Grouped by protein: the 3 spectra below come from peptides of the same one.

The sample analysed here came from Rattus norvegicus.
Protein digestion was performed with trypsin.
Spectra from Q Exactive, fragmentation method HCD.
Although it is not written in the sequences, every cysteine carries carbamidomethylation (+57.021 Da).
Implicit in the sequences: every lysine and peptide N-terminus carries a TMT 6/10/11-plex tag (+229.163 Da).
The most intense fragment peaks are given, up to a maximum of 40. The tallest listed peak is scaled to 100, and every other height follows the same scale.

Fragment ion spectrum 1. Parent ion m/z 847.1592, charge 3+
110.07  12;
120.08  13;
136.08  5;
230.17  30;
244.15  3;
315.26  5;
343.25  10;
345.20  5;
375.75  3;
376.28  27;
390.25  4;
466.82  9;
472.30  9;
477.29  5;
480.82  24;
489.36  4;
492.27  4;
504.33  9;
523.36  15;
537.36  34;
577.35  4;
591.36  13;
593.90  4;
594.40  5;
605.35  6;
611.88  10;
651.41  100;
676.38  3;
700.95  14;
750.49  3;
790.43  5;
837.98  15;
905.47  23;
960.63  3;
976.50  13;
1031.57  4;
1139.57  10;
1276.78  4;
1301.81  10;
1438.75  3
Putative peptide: KYPLLIDVYAGPCSQK
P(correct): 0.99
Also possible: -
Fragment matches: 376.28: y1, 504.33: y2, 591.36: y3, 905.47: y6, 976.50: y7, 1139.57: y8, 790.43: y12++, 750.49: b2, 375.75: b2++, 960.63: b4, 480.82: b4++, 537.36: b5++, 593.90: b6++, 1301.81: b7, 651.41: b7++, 700.95: b8++, 136.08: Imm-Y, 230.17: tag ion, 594.40: b6++ iso1

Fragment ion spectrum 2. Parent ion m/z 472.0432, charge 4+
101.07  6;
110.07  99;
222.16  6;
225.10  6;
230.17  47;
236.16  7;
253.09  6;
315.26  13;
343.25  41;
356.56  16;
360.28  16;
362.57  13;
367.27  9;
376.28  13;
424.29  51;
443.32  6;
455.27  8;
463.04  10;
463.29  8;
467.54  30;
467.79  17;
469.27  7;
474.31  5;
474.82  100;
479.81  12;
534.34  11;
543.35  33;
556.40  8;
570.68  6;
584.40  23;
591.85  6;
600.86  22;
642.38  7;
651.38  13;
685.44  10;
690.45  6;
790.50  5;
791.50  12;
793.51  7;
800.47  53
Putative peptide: IQLTDHTNKK
P(correct): 0.99
Also possible: -
Fragment matches: 376.28: y1, 367.27: y2++, 424.29: y3++, 474.82: y4++, 543.35: y5++, 362.57: y5+++, 600.86: y6++, 651.38: y7++, 343.25: b1, 584.40: b3, 685.44: b4, 800.47: b5, 469.27: b6++, 534.34: y5-H2O++, 591.85: y6-H2O++, 642.38: y7-H2O++, 315.26: a1, 443.32: a2, 556.40: a3, 467.54: prec-H2O++++, 467.79: prec-NH3++++, 225.10: int(DH-CO), 253.09: int(DH), 101.07: Imm-Q, 110.07: Imm-H, 230.17: tag ion

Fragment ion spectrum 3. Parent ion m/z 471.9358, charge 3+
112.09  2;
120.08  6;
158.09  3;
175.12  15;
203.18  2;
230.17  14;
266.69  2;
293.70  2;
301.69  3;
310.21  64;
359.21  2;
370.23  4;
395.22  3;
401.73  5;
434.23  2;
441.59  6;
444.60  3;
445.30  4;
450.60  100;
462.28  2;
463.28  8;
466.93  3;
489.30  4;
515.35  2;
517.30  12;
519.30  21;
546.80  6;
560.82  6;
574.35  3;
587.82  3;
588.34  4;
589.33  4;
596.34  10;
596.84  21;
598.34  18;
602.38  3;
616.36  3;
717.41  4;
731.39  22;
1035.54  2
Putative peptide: M[Oxidation]GFVDSKR
P(correct): 0.99
Also possible: -
Fragment matches: 175.12: y1, 266.69: y2++, 310.21: y3++, 519.30: y7++, 434.23: b2, 158.09: y1-NH3, 515.35: y2-NH3, 602.38: y3-NH3, 301.69: y3-NH3++, 717.41: y4-NH3, 359.21: y4-NH3++, 370.23: b2-CH4SO, 517.30: b3-CH4SO, 616.36: b4-CH4SO, 731.39: b5-CH4SO, 450.60: prec-CH4SO+++, 112.09: Imm-R-NH3, 120.08: Imm-F, 230.17: tag ion

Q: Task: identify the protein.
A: Dipeptidyl peptidase 4 (Dpp4, P14740).

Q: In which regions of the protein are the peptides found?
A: IQLTDHTNKK (435-444), KYPLLIDVYAGPCSQK (540-555), MGFVDSKR (617-624).

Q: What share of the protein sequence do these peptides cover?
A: Residue count: 34 covered of 767 total (4%).